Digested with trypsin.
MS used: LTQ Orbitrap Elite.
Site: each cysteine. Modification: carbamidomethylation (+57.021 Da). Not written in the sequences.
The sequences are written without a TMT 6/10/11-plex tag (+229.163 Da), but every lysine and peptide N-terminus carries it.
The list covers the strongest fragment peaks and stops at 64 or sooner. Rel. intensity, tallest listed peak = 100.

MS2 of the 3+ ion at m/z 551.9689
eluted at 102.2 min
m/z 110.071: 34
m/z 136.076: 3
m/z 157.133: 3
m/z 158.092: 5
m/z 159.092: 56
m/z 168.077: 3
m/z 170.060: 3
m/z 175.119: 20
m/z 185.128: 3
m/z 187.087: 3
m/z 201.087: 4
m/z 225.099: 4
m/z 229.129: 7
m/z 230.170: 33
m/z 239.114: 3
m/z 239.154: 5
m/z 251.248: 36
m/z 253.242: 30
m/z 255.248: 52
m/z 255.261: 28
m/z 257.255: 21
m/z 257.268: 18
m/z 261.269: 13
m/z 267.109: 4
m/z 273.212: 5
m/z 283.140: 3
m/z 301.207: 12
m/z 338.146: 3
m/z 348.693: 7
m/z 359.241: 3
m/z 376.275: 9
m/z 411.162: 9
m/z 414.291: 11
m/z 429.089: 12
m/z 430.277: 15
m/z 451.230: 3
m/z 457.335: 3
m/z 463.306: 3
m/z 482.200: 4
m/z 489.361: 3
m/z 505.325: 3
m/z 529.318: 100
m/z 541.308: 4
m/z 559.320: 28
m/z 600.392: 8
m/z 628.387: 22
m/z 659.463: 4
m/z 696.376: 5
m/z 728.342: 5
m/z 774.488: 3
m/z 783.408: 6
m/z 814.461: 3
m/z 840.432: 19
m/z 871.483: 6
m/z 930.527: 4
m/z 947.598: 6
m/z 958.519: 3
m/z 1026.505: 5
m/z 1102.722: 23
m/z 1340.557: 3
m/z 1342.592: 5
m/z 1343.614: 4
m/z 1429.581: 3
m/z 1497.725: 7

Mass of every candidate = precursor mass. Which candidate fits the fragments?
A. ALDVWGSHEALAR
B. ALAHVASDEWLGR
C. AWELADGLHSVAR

Option A. Compare the matched b and y ions: 16 for A, 3 for B and 2 for C.

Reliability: 99%
Explained peaks: 529.318 b3 | 159.092 immonium W | 110.071 immonium H | 230.170 tag ion | 559.320 y5 | 628.387 b4 | 175.119 y1 | 840.432 y8 | 430.277 y4 | 301.207 b1 | 414.291 b2 | 411.162 internal GSHE | 600.392 a4 | 229.129 y2-NH3 | 348.693 y6++ | 871.483 b6 | 783.408 y7 | 273.212 a1 | 158.092 y1-NH3 | 696.376 y6 | 1026.505 y9 | 267.109 internal HE | 930.527 a7 | 225.099 internal SH | 541.308 y5-H2O | 201.087 internal EA | 451.230 internal HEAL | 185.128 internal AL | 958.519 b7 | 157.133 internal AL-CO | 239.114 internal HE-CO | 359.241 y3 | 338.146 internal HEA | 814.461 b5